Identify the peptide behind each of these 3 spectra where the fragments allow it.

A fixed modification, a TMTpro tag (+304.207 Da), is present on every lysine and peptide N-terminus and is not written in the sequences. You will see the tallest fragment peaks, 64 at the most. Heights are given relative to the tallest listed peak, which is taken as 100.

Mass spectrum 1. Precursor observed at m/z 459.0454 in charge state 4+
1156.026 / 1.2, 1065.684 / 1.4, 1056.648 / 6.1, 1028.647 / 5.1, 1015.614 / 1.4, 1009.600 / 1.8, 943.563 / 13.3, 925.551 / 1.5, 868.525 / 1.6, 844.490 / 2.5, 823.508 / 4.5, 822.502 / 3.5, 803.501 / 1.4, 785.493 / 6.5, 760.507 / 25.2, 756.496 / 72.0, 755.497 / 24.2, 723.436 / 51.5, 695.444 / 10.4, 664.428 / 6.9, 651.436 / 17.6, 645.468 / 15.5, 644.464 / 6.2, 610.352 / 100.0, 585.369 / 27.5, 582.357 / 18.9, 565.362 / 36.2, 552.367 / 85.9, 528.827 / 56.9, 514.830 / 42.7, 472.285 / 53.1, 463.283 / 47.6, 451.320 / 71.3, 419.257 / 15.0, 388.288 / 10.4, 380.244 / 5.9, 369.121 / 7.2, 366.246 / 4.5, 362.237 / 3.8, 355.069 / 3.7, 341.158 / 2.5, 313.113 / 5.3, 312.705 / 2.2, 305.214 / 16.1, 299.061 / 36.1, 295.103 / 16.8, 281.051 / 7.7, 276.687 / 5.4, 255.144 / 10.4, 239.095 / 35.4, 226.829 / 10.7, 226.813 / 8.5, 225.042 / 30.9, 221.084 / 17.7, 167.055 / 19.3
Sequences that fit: {"RANIPSILVNK": "60%", "RANIPSIIVNK": "35%"}
Mass alone cannot separate the I and L versions.
Peak identities for the first candidate: cleaved tag (305.214); b(4)(2+) (380.244); y(1) (451.320); b(6)-H2O(2+) (463.283); b(6)(2+) (472.285); b(7)(2+) (528.827); y(2) (565.362); b(8)(2+) (585.369); y(3) (664.428); b(6)-H2O (925.551); b(6) (943.563); a(7) (1028.647); b(7) (1056.648)
Further peaks fit a co-eluting peptide: GTFLVTK (3+), giving y(2) (552.367); b(3) (610.352); y(3) (651.436); b(4) (723.436); b(5) (822.502)

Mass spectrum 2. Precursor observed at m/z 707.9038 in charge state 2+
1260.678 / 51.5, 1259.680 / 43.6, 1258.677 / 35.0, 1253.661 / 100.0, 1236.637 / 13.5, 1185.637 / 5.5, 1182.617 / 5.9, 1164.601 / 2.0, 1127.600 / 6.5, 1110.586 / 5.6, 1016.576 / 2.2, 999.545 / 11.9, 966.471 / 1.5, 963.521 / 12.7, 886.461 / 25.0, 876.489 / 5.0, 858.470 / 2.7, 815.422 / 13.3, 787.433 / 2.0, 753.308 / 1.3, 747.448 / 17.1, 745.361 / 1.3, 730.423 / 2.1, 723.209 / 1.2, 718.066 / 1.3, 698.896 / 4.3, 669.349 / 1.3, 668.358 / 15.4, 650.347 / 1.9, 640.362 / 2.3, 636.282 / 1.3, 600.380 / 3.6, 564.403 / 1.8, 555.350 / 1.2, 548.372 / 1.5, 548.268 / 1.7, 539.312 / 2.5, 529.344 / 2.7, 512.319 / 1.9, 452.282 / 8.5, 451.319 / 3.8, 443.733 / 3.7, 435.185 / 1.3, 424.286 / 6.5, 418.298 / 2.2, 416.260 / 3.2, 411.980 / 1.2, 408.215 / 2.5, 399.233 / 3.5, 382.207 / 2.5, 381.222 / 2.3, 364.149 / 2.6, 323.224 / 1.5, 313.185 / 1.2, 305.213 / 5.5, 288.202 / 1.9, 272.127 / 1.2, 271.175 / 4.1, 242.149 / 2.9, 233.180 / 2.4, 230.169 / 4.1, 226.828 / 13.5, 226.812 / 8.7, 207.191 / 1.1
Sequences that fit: {"FSEFALQLR": "99%"}
Formula: C60[13C]7H104N14[15N]2O17
Calculated monoisotopic mass: 1413.7941 Da
Precursor error: -0.7 ppm
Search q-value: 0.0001
Taxon: Bdellovibrio bacteriovorus
Order not shown by the fragments: L8-R9
Peak identities: y(2)-NH3 (271.175); y(2) (288.202); cleaved tag (305.213); internal-ALQ (313.185); internal-SEF (364.149); y(3)-NH3 (399.233); y(3) (416.260); a(1) (424.286); internal-SEFA (435.185); b(1) (452.282); y(4)-NH3 (512.319); y(4) (529.344); b(2) (539.312); y(5) (600.380); a(3) (640.362); b(3)-H2O (650.347); b(3) (668.358); parent-H2O(2+) (698.896); y(6)-NH3 (730.423); y(6) (747.448); a(4) (787.433); b(4) (815.422); a(5) (858.470); y(7) (876.489); b(5) (886.461); y(8) (963.521); b(6) (999.545); b(7) (1127.600)

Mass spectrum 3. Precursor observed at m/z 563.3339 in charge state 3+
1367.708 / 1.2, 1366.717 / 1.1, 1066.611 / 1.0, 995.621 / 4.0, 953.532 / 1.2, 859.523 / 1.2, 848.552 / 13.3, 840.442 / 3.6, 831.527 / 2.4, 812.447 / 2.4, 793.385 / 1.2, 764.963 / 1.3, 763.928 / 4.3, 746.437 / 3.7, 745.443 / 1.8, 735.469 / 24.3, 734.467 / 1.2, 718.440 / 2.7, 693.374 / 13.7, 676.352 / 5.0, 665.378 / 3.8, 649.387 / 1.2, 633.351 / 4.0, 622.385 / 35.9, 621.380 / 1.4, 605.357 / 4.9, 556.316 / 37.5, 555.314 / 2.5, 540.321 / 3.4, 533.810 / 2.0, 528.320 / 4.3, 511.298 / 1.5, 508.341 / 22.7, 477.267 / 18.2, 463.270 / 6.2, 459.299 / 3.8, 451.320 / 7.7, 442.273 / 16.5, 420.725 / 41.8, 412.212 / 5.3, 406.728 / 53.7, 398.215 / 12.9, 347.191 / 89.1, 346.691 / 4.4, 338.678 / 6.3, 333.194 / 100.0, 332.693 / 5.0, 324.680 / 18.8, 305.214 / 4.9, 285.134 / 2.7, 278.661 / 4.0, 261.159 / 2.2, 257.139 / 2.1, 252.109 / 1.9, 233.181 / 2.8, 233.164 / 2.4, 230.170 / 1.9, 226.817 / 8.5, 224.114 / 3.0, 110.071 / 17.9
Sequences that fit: {"HNHFLLNGK": "99%"}
Formula: C65[13C]14H124N18[15N]4O18
Calculated monoisotopic mass: 1686.9815 Da
Precursor error: -1.0 ppm
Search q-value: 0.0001
Taxon: Bdellovibrio bacteriovorus
Order not shown by the fragments: none
Peak identities: imm H (110.071); internal-NH-CO (224.114); internal-FL-CO (233.164); internal-NH (252.109); internal-HF-CO (257.139); internal-FL (261.159); b(2)(2+) (278.661); internal-HF (285.134); cleaved tag (305.214); b(3)-NH3(2+) (338.678); b(3)(2+) (347.191); b(4)-NH3(2+) (412.212); b(4)(2+) (420.725); b(1) (442.273); y(1) (451.320); b(5)(2+) (477.267); y(2) (508.341); a(2) (528.320); b(6)(2+) (533.810); b(2) (556.316); y(3)-NH3 (605.357); y(3) (622.385); a(3) (665.378); b(3)-NH3 (676.352); b(3) (693.374); y(4)-NH3 (718.440); y(4) (735.469); a(4) (812.447); y(5)-NH3 (831.527); b(4) (840.442); y(5) (848.552); b(5) (953.532); y(6) (995.621); b(6) (1066.611)

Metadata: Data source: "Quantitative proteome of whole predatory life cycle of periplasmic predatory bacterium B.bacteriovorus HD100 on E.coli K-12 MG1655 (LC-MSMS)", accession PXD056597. In terms of species, the sample is from Bdellovibrio bacteriovorus HD100. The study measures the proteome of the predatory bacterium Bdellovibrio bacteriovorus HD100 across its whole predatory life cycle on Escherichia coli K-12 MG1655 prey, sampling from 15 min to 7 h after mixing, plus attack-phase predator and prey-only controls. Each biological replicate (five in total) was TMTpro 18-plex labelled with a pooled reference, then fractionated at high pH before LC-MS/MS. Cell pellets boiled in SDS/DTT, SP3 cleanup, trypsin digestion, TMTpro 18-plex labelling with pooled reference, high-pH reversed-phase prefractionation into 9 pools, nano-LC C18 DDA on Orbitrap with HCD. For digestion, trypsin was used. MS instrument: Orbitrap Fusion Lumos.